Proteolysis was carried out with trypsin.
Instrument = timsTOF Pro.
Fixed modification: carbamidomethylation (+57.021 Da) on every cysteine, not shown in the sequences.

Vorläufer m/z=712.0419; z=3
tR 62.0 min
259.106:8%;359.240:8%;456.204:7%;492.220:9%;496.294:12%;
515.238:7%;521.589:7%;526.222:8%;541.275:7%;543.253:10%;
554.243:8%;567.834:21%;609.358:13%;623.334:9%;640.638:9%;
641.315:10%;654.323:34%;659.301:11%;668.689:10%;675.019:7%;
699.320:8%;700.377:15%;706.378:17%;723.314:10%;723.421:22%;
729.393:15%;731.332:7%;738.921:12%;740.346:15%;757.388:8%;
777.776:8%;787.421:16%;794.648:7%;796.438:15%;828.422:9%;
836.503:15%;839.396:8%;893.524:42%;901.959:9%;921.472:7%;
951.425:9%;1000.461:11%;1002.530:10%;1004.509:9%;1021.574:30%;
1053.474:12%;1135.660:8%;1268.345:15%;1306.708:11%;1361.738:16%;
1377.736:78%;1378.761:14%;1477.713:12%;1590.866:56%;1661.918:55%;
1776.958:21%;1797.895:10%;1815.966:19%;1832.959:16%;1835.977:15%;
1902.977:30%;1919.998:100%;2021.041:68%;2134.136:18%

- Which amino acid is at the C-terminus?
  R (arginine).

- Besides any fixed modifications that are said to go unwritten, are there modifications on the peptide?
  No.

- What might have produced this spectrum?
  ITSGNANVAGDIQGLNIHLAR, secure

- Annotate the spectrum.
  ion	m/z
y19+	1919.998
y13+	1377.736
y20+	2021.041
y15+	1590.866
y16+	1661.918
y8+	893.524
y9+	1021.574
y19-NH3+	1902.977
y6+	723.421
y10++	567.834
y18-NH3+	1815.966
p-NH3+++	706.378
y18+	1832.959
y15-NH3++	787.421
b8-NH3+	740.346
y7+	836.503
y14++	738.921
y4+	496.294
y12+	1306.708
b11+	1000.461
y20-NH3++	1002.530
b9+	828.422
b8+	757.388
y3+	359.240
b5-NH3+	456.204